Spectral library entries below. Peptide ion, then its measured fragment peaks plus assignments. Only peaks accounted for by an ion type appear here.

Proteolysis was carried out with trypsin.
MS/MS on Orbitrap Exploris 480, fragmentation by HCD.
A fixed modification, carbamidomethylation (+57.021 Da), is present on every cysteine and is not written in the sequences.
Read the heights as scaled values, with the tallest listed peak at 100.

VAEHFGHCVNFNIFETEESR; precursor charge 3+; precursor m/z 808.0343
110.071,12.2 = imm(H)
120.081,16.8 = imm(F)
133.043,8.6 = imm(C(cam))
143.118,7.3 = a2
171.113,10.4 = b2
175.119,5.9 = y1
234.124,3.4 = internal NF-CO
262.119,9.6 = internal NF
262.151,15.0 = y2
267.109,3.6 = internal EH
277.118,3.0 = internal FE
376.162,4.0 = internal NFN
389.685,2.9 = b7^2+
391.193,6.8 = y3
409.219,5.2 = a4
437.214,7.9 = b4
469.700,29.6 = b8^2+
519.234,11.6 = b9^2+
556.287,3.3 = a5
576.256,50.2 = b10^2+
584.282,7.1 = b5
621.283,31.8 = y5
627.782,3.7 = y10-NH3^2+
641.303,4.5 = b6
649.790,18.9 = b11^2+
698.299,11.9 = b12-NH3^2+
706.811,29.2 = b12^2+
732.315,8.3 = y6-H2O
750.322,37.7 = y6
763.354,6.1 = b13^2+
778.362,15.1 = b7
879.384,4.2 = y7-H2O
897.394,100.0 = y7
938.393,9.0 = b8
1010.477,27.6 = y8
1037.460,9.9 = b9
1107.494,4.4 = y9-NH3
1124.521,23.6 = y9
1151.504,7.7 = b10
1254.568,3.1 = y10-NH3
1271.587,10.5 = y10
1368.607,4.0 = y11-NH3
1385.631,10.4 = y11
1412.615,5.0 = b12
Probability correct: 99%

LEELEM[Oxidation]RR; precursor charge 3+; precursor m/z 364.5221
112.087,3.9 = imm(R-NH3)
175.119,16.9 = y1
207.632,11.8 = y3-CH4SO^2+
215.139,30.5 = a2
239.632,6.8 = y3^2+
243.134,9.7 = b2
328.695,20.1 = y5-CH4SO^2+
354.167,4.6 = b3-H2O
360.694,10.2 = y5^2+
393.217,61.3 = y6-CH4SO^2+
416.211,4.8 = y6-H2O^2+
425.216,31.0 = y6^2+
457.738,100.0 = y7-CH4SO^2+
480.734,9.5 = y7-H2O^2+
489.737,43.8 = y7^2+
590.274,5.7 = y4-NH3
Probability correct: 98%

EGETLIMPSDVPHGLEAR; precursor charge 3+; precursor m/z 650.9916
169.061,7.9 = b2-H2O
175.119,3.3 = y1
185.092,6.4 = internal PS
187.071,9.6 = b2
187.144,8.0 = internal TL-CO
199.180,6.2 = internal LI-CO
213.087,5.4 = internal ET-H2O
215.139,10.8 = internal TL
227.176,7.7 = internal LI
231.098,4.4 = internal ET
246.156,13.0 = y2
282.109,3.5 = internal PSD-H2O
288.119,5.0 = a3
298.104,8.1 = b3-H2O
300.119,28.1 = internal PSD
316.114,6.0 = b3
328.223,6.0 = internal TLI
341.685,4.4 = y6^2+
371.192,16.2 = internal GLEA
381.205,4.5 = y7-H2O^2+
390.212,13.6 = y7^2+
399.151,22.9 = b4-H2O
399.187,18.5 = internal PSDV
401.203,2.8 = internal GETL
417.162,4.6 = b4
431.160,7.8 = internal MPSD
439.745,3.9 = y8^2+
512.235,12.3 = b5-H2O
540.775,6.5 = y10^2+
545.304,12.6 = y5
580.297,3.9 = y11-H2O^2+
589.301,66.3 = y11^2+
625.318,3.1 = b6-H2O
645.814,3.4 = y12-H2O^2+
654.821,22.3 = y12^2+
682.363,8.8 = y6
779.415,100.0 = y7
878.484,11.3 = y8
993.509,6.2 = y9
1080.542,12.7 = y10
1177.596,38.9 = y11
1308.635,4.1 = y12
Probability correct: 99%

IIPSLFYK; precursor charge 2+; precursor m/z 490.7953
120.081,8.6 = imm(F)
129.102,12.0 = y1-H2O
130.086,4.8 = y1-NH3
136.076,6.2 = imm(Y)
147.113,12.3 = y1
157.097,6.2 = internal PS-CO
167.082,5.9 = internal PS-H2O
185.092,12.4 = internal PS
199.180,100.0 = a2
201.124,2.2 = internal SL
227.176,17.0 = b2
233.165,1.6 = internal LF-CO
261.160,3.9 = internal LF
280.166,17.1 = internal IPS-H2O
283.144,4.3 = internal FY-CO
292.166,2.6 = y2-H2O
298.176,26.7 = internal IPS
310.176,21.0 = y2
311.140,2.9 = internal FY
348.192,6.5 = internal SLF
377.710,33.8 = y6^2+
424.223,1.1 = internal LFY
445.244,21.4 = internal PSLF
457.245,23.4 = y3
570.328,15.2 = y4
608.307,6.8 = internal PSLFY
639.352,1.8 = y5-H2O
657.360,34.6 = y5
736.399,3.7 = y6-H2O
754.413,78.0 = y6
867.497,1.4 = y7
Probability correct: 99%